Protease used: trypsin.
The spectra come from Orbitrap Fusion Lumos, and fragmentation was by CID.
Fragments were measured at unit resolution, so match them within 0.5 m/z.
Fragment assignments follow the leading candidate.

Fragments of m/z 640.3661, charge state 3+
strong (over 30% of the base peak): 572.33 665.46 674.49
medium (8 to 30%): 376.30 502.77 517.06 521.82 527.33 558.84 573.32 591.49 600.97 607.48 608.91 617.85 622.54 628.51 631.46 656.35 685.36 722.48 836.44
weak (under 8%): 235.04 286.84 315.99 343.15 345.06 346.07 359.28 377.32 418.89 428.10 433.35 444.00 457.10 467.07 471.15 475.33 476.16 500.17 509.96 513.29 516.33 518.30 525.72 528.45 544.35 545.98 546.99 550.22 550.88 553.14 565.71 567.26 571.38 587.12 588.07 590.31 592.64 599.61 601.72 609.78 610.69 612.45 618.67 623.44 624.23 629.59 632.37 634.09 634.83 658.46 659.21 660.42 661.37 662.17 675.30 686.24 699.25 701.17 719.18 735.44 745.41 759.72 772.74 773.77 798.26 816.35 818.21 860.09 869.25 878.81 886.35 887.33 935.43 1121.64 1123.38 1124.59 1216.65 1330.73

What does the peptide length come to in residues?
14 residues in total.

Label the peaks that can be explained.
376.30 -> y1, 475.33 -> y2, 572.33 -> y3, 685.36 -> y4, 521.82 -> y5^2, 600.97 -> y7^2, 658.46 -> y8^2, 722.48 -> y9^2, 719.18 -> b7, 617.85 -> b10^2, 674.49 -> b11^2, 608.91 -> b10-H2O^2, 665.46 -> b11-H2O^2, 377.32 -> y1 M+1, 573.32 -> y3 M+1, 686.24 -> y4 M+1

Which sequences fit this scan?
EASSTQDTGK[+229.1629]LPVK[+229.1629]
Match confidence: 0.99

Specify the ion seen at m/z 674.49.
m/z: 674.49 | Ion: b11^2 | Description: the first 11 residues (EASSTQDTGKL), charge 2+